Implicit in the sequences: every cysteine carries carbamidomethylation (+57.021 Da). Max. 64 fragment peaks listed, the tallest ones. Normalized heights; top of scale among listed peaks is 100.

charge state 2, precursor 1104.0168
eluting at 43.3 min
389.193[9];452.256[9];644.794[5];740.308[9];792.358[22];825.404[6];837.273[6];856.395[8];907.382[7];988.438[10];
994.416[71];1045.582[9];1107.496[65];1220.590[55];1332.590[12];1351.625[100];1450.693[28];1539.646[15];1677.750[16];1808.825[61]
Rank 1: DLGINDEVMLLSDGN[Ammonia-loss]GEFTGK (35%)
Observed mass: 2206.019 Da
What each peak is:
  452.256 y4+
  740.308 b7-NH3+
  792.358 y8+
  856.395 b8+
  907.382 y9+
  994.416 y10+
  1107.496 y11+
  1220.590 y12+
  1351.625 y13+
  1450.693 y14+
  1677.750 y16-NH3+
  1808.825 y17+

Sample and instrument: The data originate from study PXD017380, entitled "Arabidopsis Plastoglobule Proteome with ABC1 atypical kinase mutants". Biological source: Arabidopsis thaliana. Sample conditions: strain: Col-0; time: 2.5 weeks growth; medium: soil, 16 hour photoperiod. The proteins were cleaved with trypsin. Which instrument? Q Exactive.